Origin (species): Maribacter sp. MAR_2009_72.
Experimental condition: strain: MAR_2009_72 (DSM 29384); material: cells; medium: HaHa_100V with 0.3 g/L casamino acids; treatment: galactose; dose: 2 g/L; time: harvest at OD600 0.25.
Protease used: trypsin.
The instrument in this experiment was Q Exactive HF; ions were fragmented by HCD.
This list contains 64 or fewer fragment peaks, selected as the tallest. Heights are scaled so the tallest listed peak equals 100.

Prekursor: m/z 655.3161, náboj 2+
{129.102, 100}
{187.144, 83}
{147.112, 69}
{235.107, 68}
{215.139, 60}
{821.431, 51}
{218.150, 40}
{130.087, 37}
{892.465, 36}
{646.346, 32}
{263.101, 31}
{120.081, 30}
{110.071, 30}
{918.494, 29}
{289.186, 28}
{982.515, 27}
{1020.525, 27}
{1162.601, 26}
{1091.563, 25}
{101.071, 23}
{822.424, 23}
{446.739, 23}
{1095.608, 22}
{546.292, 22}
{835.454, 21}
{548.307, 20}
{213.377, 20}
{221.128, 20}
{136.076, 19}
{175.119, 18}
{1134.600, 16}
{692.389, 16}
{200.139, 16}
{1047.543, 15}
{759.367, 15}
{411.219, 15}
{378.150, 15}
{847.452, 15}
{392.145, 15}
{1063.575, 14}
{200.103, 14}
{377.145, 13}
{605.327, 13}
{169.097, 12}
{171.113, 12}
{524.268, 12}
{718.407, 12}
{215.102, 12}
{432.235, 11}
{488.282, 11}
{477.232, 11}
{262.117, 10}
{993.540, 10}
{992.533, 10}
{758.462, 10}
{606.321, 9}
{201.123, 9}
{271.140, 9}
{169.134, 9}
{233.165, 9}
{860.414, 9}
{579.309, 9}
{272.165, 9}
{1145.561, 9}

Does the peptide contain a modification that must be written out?
No modifications to list.

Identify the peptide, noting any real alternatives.
DFEAEIKDNTK
Posterior probability: 99%

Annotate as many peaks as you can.
129.102 = y1-18; 147.112 = y1; 235.107 = a2; 130.087 = y1-17; 263.101 = b2; 120.081 = Imm-F; 918.494 = y8; 1047.543 = y9; 847.452 = y7; 392.145 = b3; 605.327 = y5; 524.268 = y9^2; 718.407 = y6; 477.232 = y4
Another precursor seems to contribute: RFQFLEAQAAK, charge 2, m/z 654.86; its peaks: 218.150 = y2; 289.186 = y3; 432.235 = b3; 488.282 = y5; 692.389 = b5; 821.431 = b6; 892.465 = b7; 1020.525 = b8; 1091.563 = b9; 1162.601 = b10